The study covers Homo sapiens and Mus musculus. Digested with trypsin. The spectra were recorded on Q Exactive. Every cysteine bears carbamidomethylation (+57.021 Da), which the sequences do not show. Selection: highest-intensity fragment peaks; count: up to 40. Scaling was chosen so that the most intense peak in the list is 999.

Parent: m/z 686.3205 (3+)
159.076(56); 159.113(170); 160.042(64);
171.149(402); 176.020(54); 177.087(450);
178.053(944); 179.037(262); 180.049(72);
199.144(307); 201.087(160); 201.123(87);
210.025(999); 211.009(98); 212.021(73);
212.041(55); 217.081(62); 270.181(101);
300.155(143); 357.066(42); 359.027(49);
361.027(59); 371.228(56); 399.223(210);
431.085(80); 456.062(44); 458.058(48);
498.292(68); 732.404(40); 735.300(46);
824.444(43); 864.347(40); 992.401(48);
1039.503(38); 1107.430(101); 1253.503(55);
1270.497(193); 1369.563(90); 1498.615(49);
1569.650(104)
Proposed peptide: VVAEVYDQERFDNSDLSA
Certainty: good
PTMs: none; Chemical formula: C88H133N23O34; Share of listed intensity explained: 30%; Measured neutral mass: 2055.940 Da; Residues the ladder does not order: Y6-L16, S17-A18
Assigned peaks: 159.076 is y2-H2O | 171.149 is a2 | 177.087 is y2 | 199.144 is b2 | 270.181 is b3 | 300.155 is VAE internal | 371.228 is a4 | 399.223 is b4 | 498.292 is b5